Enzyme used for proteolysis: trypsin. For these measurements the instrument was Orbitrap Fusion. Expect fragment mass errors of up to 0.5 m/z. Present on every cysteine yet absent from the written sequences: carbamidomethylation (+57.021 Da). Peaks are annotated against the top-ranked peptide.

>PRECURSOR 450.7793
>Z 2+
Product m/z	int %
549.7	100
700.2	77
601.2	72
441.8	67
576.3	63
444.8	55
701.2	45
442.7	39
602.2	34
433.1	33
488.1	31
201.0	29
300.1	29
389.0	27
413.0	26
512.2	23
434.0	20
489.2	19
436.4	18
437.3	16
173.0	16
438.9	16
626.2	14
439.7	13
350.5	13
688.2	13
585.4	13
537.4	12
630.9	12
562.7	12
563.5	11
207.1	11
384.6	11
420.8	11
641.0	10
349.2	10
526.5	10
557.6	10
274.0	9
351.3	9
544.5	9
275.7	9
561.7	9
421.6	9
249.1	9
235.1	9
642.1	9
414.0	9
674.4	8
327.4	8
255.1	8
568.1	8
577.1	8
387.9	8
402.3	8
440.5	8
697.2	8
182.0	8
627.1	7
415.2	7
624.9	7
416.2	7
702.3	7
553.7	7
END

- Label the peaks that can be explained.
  [(274.0, "y2 +VR"), (389.0, "y3 +D"), (488.1, "y4 +V"), (601.2, "y5 +L"), (700.2, "y6 +V"), (201.0, "b2 +SL"), (300.1, "b3 +V"), (413.0, "b4 +L"), (512.2, "b5 +V"), (173.0, "a2"), (441.8, "precursor-H2O++"), (414.0, "b4 13C"), (602.2, "y5 13C"), (701.2, "y6 13C")]

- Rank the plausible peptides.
  SLVLVDVR
P(correct): 0.95